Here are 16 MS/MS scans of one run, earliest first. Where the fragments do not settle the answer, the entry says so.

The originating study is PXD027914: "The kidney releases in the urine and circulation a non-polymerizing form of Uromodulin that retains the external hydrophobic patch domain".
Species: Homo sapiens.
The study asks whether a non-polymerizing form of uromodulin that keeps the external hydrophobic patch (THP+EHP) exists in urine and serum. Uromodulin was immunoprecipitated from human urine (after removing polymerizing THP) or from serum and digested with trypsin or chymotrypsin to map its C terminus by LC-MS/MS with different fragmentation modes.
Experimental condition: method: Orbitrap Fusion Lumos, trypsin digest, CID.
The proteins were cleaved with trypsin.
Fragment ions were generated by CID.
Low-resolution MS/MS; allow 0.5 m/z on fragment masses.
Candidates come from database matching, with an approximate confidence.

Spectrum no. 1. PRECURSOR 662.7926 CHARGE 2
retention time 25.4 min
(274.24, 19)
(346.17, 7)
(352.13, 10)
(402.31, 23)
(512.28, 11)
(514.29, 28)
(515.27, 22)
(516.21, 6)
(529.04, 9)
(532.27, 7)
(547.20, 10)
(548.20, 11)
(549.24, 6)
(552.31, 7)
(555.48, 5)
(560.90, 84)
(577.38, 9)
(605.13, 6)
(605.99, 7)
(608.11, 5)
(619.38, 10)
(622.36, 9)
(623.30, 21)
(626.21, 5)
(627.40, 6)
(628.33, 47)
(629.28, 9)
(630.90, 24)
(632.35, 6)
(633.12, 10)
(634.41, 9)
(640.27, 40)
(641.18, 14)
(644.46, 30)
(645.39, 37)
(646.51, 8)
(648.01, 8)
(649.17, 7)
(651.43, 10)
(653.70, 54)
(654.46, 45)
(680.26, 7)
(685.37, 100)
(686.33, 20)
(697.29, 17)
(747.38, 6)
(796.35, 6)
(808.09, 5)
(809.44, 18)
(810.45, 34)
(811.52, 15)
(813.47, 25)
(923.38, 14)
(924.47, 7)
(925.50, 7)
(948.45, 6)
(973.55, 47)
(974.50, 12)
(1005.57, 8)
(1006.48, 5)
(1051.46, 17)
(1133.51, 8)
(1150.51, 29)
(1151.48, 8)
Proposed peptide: GFM(ox)C(cam)QGPEQVR, 99%
Elemental formula: C54H85N17O18S2 | Share of listed intensity explained: 61% | Bond coverage: 9 of 10 | Taxon: Homo sapiens
Peak annotations: 274.24 (y2) | 402.31 (y3) | 628.33 (y5) | 685.37 (y6) | 813.47 (y7) | 973.55 (y8) | 560.90 (y9++) | 634.41 (y10++) | 352.13 (b3) | 512.28 (b4) | 640.27 (b5) | 697.29 (b6) | 923.38 (b8) | 1051.46 (b9) | 1150.51 (b10) | 514.29 (y4-NH3) | 796.35 (y7-NH3) | 623.30 (b5-NH3) | 680.26 (b6-NH3) | 1133.51 (b10-NH3) | 653.70 (parent-H2O++) | 629.28 (y5 13C) | 641.18 (b5 13C) | 686.33 (y6 13C) | 924.47 (b8 13C) | 974.50 (y8 13C) | 1151.48 (b10 13C)

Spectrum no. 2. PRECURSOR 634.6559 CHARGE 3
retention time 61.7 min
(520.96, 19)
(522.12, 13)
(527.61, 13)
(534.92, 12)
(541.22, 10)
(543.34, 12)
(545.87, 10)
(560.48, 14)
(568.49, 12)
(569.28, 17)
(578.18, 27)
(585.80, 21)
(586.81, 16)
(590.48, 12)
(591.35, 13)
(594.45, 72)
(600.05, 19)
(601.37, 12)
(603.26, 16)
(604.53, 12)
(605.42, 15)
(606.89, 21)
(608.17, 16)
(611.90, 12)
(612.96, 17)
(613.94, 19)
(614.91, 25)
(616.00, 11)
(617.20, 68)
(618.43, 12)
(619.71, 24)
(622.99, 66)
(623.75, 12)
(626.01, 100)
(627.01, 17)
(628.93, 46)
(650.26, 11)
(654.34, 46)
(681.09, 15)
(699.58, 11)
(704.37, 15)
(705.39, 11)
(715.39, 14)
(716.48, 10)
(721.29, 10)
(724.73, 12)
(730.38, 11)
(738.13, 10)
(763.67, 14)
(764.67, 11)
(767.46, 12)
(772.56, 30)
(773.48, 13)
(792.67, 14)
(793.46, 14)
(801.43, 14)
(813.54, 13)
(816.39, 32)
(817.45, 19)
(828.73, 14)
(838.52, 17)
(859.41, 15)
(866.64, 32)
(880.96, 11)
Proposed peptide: GLTSPC(cam)KDINTFIHGNK, 98%
Elemental formula: C82H132N24O26S | Share of listed intensity explained: 20% | Bond coverage: 5 of 16 | Taxon: Homo sapiens
Peak annotations: 715.39 (y6) | 816.39 (y7) | 772.56 (y13++) | 866.64 (y15++) | 859.41 (b8) | 594.45 (b11++) | 628.93 (parent-H2O+++) | 817.45 (y7 13C)

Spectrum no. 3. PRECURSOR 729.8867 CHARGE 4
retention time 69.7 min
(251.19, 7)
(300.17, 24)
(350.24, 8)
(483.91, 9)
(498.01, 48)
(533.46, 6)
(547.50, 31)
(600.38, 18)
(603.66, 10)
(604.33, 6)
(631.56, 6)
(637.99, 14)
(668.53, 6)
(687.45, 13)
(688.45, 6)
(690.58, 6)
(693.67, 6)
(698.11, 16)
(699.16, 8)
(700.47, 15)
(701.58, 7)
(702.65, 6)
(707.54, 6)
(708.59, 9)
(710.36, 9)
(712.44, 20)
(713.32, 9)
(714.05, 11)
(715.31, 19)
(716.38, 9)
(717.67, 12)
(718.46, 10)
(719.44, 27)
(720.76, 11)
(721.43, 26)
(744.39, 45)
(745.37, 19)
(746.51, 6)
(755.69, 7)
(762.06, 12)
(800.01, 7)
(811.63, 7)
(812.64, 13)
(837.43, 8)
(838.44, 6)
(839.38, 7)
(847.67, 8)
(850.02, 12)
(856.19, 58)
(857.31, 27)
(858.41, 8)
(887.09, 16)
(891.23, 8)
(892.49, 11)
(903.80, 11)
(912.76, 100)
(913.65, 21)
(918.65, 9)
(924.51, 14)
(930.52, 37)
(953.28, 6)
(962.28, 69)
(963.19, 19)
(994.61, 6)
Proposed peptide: KLQC(cam)VDLHVISNDVC(cam)AQVHPQKVTK, 99%
Elemental formula: C125H210N38O38S2 | Share of listed intensity explained: 50% | Bond coverage: 12 of 24 | Taxon: Homo sapiens
Peak annotations: 700.47 (y6) | 837.43 (y7) | 698.11 (y12++) | 755.69 (y13++) | 812.64 (y14++) | 856.19 (y15++) | 912.76 (y16++) | 962.28 (y17++) | 850.02 (y22+++) | 930.52 (y24+++) | 744.39 (b6) | 994.61 (b8) | 498.01 (b8++) | 547.50 (b9++) | 762.06 (b13++) | 811.63 (b14++) | 839.38 (b7-H2O) | 701.58 (y6 13C) | 745.37 (b6 13C)

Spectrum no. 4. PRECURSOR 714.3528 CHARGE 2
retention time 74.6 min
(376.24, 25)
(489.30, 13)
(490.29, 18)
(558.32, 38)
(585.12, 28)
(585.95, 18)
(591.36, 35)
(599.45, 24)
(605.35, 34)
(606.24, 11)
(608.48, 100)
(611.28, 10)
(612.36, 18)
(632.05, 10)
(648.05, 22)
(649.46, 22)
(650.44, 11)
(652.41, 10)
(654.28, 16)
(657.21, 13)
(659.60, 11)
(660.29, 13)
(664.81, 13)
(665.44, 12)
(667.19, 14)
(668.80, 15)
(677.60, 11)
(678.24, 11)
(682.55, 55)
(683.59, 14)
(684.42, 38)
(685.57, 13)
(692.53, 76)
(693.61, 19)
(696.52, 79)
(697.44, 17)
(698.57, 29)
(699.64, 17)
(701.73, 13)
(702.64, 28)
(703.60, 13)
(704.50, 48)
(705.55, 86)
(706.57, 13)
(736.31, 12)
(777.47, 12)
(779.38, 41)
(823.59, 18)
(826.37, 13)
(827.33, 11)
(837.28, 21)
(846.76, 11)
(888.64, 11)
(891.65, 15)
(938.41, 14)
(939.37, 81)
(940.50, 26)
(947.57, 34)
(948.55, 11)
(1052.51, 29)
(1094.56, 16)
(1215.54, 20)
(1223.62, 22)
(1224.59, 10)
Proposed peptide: VIYIC(cam)SSPDAFR, 98%
Elemental formula: C64H98N16O19S | Share of listed intensity explained: 41% | Bond coverage: 7 of 11 | Taxon: Homo sapiens
Peak annotations: 605.35 (y5) | 692.53 (y6) | 779.38 (y7) | 939.37 (y8) | 1052.51 (y9) | 1215.54 (y10) | 608.48 (y10++) | 664.81 (y11++) | 376.24 (b3) | 489.30 (b4) | 649.46 (b5) | 736.31 (b6) | 490.29 (y4-H2O) | 705.55 (parent-H2O++) | 606.24 (y5 13C) | 650.44 (b5 13C) | 693.61 (y6 13C) | 940.50 (y8 13C)

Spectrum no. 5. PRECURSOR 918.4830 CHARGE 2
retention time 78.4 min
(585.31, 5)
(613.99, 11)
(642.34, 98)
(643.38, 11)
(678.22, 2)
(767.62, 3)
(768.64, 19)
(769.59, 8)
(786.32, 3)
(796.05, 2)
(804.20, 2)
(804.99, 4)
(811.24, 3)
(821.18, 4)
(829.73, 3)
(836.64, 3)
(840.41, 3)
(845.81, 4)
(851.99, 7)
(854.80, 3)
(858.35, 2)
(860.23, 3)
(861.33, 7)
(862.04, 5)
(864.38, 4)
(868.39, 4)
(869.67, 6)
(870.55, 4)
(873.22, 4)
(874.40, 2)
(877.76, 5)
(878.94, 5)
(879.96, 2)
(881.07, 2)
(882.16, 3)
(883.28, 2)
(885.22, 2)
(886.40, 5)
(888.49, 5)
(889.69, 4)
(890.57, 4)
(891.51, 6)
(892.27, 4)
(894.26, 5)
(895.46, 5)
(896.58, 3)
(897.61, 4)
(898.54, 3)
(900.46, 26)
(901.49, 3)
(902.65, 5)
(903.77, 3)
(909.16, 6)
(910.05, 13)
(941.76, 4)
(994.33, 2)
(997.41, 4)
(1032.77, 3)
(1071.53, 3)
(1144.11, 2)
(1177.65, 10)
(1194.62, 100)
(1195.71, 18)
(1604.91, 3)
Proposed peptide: NLGPLDREAIDPALEGR, 90%
Elemental formula: C78H130N24O27 | Share of listed intensity explained: 49% | Bond coverage: 3 of 16 | Taxon: Homo sapiens
Peak annotations: 642.34 (y6) | 613.99 (y11++) | 1194.62 (b11) | 1604.91 (b15) | 1177.65 (b11-NH3) | 643.38 (y6 13C) | 1195.71 (b11 13C)

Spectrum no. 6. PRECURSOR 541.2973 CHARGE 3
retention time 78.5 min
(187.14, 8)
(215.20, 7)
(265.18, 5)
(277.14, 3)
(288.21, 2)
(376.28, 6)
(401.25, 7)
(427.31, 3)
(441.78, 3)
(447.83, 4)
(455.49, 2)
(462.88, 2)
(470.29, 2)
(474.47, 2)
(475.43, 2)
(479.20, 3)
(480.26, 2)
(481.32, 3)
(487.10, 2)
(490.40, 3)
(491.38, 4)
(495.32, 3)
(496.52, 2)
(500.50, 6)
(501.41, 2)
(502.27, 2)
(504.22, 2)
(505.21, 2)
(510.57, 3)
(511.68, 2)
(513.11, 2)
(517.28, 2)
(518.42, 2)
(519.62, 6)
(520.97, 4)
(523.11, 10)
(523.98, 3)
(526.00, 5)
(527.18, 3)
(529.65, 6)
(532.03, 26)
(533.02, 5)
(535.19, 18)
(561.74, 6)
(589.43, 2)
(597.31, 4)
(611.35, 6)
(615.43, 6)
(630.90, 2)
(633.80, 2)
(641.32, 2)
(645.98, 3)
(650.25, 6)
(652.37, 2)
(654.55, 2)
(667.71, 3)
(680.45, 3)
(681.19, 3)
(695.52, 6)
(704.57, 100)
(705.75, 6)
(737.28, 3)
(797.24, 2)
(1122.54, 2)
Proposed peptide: TLGEKIDSYDVIIR, 99%
Elemental formula: C72H120N18O24 | Share of listed intensity explained: 42% | Bond coverage: 4 of 13 | Taxon: Homo sapiens
Peak annotations: 288.21 (y2) | 500.50 (y4) | 615.43 (y5) | 704.57 (y12++) | 215.20 (b2) | 1122.54 (b10) | 187.14 (a2) | 535.19 (parent-H2O+++) | 501.41 (y4 13C)

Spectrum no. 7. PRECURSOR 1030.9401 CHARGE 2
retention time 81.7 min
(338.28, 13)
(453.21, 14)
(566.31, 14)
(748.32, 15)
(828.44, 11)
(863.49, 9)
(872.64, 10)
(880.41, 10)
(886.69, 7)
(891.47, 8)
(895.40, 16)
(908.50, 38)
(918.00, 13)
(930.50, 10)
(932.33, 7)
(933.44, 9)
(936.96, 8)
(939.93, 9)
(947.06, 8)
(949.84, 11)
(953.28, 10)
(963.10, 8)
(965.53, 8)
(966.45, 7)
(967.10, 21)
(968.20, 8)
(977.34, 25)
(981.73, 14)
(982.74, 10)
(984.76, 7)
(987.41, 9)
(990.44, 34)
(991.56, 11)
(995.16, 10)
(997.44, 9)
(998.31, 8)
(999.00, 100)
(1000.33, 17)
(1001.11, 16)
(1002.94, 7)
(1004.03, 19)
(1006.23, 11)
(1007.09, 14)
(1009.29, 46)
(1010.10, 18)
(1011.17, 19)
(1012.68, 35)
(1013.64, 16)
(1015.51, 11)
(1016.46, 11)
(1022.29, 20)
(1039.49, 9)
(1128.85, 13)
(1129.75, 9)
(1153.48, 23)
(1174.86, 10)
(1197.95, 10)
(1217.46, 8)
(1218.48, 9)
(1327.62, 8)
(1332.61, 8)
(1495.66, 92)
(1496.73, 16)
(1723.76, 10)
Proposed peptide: YC(cam)EIPAC(cam)QMPGNLGC(cam)YK, 90%
Elemental formula: C87H133N23O27S4 | Share of listed intensity explained: 24% | Bond coverage: 5 of 16 | Taxon: Homo sapiens
Peak annotations: 908.50 (y8) | 1039.49 (y9) | 1327.62 (y11) | 1495.66 (y13) | 748.32 (y13++) | 453.21 (b3) | 566.31 (b4) | 1153.48 (b9) | 891.47 (y8-NH3) | 1723.76 (a15) | 1496.73 (y13 13C)

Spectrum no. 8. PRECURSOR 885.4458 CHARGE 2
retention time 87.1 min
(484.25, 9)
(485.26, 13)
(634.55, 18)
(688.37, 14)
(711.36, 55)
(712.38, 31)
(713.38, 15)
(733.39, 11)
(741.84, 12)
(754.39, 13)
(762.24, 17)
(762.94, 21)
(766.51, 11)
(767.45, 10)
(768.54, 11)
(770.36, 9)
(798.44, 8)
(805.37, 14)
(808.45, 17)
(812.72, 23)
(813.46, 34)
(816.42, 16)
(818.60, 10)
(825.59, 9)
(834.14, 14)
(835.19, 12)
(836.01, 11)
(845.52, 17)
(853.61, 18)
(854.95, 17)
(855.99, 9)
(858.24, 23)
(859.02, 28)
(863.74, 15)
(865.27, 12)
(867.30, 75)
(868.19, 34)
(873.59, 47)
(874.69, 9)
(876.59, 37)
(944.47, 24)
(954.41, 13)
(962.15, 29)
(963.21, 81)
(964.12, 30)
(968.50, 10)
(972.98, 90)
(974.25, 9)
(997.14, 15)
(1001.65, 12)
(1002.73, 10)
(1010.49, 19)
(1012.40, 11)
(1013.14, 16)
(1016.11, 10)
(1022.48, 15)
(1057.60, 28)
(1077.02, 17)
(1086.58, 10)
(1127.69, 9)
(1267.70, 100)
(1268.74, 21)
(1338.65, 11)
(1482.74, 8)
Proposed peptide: WTGSAPILQQYYNTK, 99%
Elemental formula: C82H120N20O24 | Share of listed intensity explained: 24% | Bond coverage: 7 of 14 | Taxon: Homo sapiens
Peak annotations: 688.37 (y5) | 816.42 (y6) | 944.47 (y7) | 1057.60 (y8) | 1267.70 (y10) | 634.55 (y10++) | 1338.65 (y11) | 1482.74 (y13) | 954.41 (b9) | 485.26 (b5-H2O) | 808.45 (b8-H2O) | 798.44 (y6-H2O or a8) | 876.59 (parent-H2O++) | 1268.74 (y10 13C)

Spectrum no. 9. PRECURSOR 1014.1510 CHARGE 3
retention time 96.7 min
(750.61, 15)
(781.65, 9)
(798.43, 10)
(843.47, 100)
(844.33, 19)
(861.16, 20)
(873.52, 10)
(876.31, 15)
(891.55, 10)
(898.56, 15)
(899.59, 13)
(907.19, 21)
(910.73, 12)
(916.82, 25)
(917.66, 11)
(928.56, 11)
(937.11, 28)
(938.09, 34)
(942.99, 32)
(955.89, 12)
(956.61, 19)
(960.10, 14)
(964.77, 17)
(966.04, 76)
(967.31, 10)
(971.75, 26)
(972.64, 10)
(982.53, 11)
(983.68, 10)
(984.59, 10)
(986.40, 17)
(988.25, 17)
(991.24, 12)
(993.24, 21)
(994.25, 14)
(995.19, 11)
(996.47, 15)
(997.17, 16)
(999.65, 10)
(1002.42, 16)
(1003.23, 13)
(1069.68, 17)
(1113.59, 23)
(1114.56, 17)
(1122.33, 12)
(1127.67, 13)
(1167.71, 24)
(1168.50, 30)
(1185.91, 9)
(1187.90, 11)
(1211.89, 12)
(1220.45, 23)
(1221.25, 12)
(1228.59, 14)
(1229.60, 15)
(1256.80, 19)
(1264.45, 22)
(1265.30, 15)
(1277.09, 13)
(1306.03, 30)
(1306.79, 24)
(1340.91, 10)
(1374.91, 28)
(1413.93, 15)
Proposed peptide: SKEGSIWNHQPC(cam)FLKDWEMHVHFK, 90%
Elemental formula: C139H198N38O36S2 | Share of listed intensity explained: 14% | Bond coverage: 6 of 23 | Taxon: Homo sapiens
Peak annotations: 798.43 (y6) | 1113.59 (y8) | 1228.59 (y9) | 1220.45 (y18++) | 1167.71 (b10) | 907.19 (b15++) | 964.77 (b16++) | 1122.33 (b18++) | 1187.90 (b19++) | 1114.56 (y8 13C)

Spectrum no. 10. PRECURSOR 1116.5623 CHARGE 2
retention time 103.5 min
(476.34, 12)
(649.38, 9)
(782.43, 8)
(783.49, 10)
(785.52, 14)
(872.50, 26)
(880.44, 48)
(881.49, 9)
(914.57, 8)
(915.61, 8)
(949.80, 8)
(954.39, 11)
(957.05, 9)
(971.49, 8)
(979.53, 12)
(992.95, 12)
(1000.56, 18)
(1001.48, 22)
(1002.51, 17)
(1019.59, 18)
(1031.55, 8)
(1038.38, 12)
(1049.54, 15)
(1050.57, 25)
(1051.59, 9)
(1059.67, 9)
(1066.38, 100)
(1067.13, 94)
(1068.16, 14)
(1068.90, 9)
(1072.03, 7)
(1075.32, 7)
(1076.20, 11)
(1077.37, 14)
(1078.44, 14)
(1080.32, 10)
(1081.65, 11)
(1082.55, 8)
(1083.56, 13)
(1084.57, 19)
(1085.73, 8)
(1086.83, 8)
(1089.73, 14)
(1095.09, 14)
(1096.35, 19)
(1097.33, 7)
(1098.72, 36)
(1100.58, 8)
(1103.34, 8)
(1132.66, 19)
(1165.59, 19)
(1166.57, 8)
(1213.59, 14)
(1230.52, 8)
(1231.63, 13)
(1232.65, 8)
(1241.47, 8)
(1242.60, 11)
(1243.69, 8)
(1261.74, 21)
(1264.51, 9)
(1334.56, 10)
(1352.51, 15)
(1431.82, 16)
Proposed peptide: AVNTNGDEGLELM(ox)SPIVTISR, 90%
Elemental formula: C93H158N26O35S | Share of listed intensity explained: 19% | Bond coverage: 8 of 20 | Taxon: Homo sapiens
Peak annotations: 476.34 (y4) | 785.52 (y7) | 872.50 (y8) | 1019.59 (y9) | 1132.66 (y10) | 1261.74 (y11) | 1431.82 (y13) | 1031.55 (y19++) | 971.49 (b10) | 1100.58 (b11) | 1213.59 (b12) | 1072.03 (y20-H2O++) | 954.39 (b10-NH3) | 1083.56 (b11-NH3)

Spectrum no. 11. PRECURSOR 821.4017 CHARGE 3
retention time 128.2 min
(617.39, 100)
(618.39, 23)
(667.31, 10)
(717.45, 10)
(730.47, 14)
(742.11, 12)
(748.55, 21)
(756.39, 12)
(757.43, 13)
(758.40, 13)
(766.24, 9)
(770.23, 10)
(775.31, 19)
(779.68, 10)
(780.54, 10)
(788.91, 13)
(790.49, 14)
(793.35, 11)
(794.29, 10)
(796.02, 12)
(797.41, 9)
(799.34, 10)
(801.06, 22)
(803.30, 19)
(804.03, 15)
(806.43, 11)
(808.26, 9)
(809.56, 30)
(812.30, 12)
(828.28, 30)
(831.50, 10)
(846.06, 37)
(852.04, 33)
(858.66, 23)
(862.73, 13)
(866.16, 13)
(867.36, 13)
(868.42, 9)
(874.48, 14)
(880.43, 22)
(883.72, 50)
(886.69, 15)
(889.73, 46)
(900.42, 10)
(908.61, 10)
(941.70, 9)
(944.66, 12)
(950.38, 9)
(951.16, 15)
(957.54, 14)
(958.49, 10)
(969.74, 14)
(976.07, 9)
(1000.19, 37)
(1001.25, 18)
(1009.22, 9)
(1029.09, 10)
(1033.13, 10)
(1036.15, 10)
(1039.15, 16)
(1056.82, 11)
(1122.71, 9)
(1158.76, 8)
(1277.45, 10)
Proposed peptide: VTQVFATDPDEGSNGQVFYFIK, 90%
Elemental formula: C113H164N26O36 | Share of listed intensity explained: 7% | Bond coverage: 4 of 21 | Taxon: Homo sapiens
Peak annotations: 717.45 (y5) | 801.06 (y14++) | 858.66 (y15++) | 1158.76 (b21++) | 944.66 (y7 or y17++)

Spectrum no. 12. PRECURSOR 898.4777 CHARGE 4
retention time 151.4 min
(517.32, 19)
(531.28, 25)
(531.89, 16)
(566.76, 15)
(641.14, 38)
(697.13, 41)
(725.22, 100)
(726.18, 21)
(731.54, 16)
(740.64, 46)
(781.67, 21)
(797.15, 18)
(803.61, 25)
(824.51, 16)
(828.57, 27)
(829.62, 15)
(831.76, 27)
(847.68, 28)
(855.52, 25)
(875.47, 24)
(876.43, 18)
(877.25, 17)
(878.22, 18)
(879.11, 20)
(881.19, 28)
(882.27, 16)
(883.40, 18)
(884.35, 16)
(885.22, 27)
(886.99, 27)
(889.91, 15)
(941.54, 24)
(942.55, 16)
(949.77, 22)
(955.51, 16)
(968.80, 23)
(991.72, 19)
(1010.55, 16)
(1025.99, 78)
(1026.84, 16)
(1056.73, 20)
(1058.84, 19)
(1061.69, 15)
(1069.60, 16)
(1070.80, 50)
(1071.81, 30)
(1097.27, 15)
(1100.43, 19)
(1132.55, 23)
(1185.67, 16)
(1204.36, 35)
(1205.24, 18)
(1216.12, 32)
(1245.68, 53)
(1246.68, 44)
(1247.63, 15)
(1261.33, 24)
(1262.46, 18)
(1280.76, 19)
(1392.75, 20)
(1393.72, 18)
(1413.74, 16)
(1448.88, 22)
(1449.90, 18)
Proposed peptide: SSKDVPLTIKDPAVGFLETISPGYSIHTYLWR, 99%
Elemental formula: C167H256N40O48 | Share of listed intensity explained: 37% | Bond coverage: 12 of 31 | Taxon: Homo sapiens
Peak annotations: 875.47 (y6) | 1392.75 (y11) | 697.13 (y11++) | 740.64 (y12++) | 847.68 (y14++) | 968.80 (y16++) | 1070.80 (y18++) | 1204.36 (y21++) | 1025.99 (y27+++) | 1097.27 (y29+++) | 517.32 (b5) | 941.54 (b9) | 1069.60 (b10) | 885.22 (b17++) | 949.77 (b18++) | 1056.73 (b20++) | 1100.43 (b21++) | 797.15 (y13++ or y21-H2O+++) | 828.57 (b16++ or b8) | 942.55 (b9 13C) | 1393.72 (y11 13C)

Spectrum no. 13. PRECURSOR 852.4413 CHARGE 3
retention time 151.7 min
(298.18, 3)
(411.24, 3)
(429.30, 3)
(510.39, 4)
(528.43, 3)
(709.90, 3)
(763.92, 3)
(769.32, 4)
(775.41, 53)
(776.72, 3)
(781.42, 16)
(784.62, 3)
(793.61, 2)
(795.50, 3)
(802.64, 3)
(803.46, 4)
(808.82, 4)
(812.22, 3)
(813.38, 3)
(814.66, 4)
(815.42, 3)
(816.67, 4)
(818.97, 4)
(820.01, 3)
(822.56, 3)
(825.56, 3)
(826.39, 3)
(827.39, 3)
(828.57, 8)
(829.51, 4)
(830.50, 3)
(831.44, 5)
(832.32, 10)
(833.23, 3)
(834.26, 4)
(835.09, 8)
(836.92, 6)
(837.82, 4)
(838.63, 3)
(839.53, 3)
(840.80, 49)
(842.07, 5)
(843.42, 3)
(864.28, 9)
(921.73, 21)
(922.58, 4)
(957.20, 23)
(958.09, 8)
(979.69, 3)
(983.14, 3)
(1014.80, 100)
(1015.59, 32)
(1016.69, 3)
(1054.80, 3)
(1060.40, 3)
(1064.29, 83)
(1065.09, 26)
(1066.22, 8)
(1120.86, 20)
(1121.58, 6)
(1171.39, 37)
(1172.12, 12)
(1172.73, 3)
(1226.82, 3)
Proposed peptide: LTTLVDADAEAFTAYLEAM(ox)RLPK, 90%
Elemental formula: C114H183N27O37S | Share of listed intensity explained: 50% | Bond coverage: 9 of 22 | Taxon: Homo sapiens
Peak annotations: 763.92 (y13++) | 828.57 (y14++) | 864.28 (y15++) | 921.73 (y16++) | 957.20 (y17++) | 1014.80 (y18++) | 1064.29 (y19++) | 1120.86 (y20++) | 1171.39 (y21++) | 781.42 (y21+++) | 429.30 (b4) | 528.43 (b5) | 843.42 (y7-NH3) | 298.18 (b3-H2O) | 411.24 (b4-H2O) | 510.39 (b5-H2O)

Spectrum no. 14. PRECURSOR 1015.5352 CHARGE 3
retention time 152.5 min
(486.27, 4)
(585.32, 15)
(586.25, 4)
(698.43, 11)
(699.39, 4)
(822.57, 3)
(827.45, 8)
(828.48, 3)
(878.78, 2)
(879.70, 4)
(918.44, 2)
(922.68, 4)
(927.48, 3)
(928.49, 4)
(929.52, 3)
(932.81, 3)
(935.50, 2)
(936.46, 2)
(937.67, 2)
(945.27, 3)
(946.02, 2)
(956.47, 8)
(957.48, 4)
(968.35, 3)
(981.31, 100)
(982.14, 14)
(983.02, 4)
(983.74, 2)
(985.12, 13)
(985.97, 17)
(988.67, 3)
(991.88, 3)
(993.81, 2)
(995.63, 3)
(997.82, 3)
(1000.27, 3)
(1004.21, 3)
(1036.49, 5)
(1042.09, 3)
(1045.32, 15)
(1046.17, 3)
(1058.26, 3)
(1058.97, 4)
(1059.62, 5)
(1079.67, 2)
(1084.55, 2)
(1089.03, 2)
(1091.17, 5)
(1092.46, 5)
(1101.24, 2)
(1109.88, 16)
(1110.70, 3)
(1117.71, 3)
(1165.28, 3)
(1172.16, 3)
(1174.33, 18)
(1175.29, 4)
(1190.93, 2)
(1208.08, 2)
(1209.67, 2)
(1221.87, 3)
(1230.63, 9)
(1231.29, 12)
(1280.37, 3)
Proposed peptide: (pyro)-QVFQVLEEQPPGTLVGTIQTRPGFTYR, 90%
Elemental formula: C139H214N36O41 | Share of listed intensity explained: 53% | Bond coverage: 6 of 26 | Taxon: Homo sapiens
Peak annotations: 981.31 (y18++) | 1045.32 (y19++) | 1109.88 (y20++) | 1174.33 (y21++) | 1280.37 (y23++) | 486.27 (b4) | 585.32 (b5) | 698.43 (b6) | 827.45 (b7) | 956.47 (b8) | 1084.55 (b9) | 1230.63 (y22++ or b23++) | 699.39 (b6 13C) | 828.48 (b7 13C) | 957.48 (b8 13C)

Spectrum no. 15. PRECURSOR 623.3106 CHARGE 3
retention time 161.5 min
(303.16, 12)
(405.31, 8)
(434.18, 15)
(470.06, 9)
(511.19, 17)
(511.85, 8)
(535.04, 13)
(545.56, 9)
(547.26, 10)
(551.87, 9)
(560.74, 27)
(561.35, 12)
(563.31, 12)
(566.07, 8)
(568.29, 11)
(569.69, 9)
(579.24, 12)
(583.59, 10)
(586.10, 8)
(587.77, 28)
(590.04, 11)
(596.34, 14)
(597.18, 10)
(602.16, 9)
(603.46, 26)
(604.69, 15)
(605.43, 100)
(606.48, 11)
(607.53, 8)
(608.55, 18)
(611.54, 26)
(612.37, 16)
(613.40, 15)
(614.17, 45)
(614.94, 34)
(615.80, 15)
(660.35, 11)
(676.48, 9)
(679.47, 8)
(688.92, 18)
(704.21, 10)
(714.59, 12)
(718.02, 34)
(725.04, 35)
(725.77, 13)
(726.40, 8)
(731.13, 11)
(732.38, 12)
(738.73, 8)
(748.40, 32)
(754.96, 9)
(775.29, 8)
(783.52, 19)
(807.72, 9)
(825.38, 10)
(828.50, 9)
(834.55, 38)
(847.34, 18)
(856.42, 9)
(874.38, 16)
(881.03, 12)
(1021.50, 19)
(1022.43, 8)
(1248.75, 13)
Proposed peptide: QM(ox)C(cam)RPASSSVLYVPTR, 80%
Peak annotations: 748.40 (y6) | 560.74 (b10++) | 551.87 (b10-H2O++) | 511.19 (b9++ or y9++) | 1021.50 (y9 or b9)

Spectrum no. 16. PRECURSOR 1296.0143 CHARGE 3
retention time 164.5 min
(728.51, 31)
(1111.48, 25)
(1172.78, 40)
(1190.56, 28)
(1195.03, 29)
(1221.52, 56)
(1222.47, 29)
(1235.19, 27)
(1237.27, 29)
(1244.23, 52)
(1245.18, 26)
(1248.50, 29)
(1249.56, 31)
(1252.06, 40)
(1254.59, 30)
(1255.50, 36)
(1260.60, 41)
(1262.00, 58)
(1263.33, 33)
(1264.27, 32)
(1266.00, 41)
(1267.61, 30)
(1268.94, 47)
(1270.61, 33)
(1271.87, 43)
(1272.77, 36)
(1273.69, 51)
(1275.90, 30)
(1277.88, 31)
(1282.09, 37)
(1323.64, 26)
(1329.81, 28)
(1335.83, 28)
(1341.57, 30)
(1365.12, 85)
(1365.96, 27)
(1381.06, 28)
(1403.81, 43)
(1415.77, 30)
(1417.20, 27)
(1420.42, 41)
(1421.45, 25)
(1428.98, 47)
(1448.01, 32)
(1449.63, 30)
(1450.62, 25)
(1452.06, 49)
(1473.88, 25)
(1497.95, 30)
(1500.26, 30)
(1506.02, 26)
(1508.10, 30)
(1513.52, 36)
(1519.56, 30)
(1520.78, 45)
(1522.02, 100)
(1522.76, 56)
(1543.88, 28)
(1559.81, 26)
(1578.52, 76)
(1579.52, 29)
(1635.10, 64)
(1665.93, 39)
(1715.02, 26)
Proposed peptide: TSTASGLLLWQGVEVGEAGQGKDFISLGLQDGHLVFR, 90%
Elemental formula: C174H273N47O54 | Share of listed intensity explained: 25% | Bond coverage: 10 of 36 | Taxon: Homo sapiens
Peak annotations: 728.51 (y6) | 1254.59 (y11) | 1341.57 (y12) | 1172.78 (y22++) | 1365.12 (y26++) | 1428.98 (y27++) | 1522.02 (y28++) | 1578.52 (y29++) | 1635.10 (y30++) | 1522.76 (b30++) | 1323.64 (y12-H2O)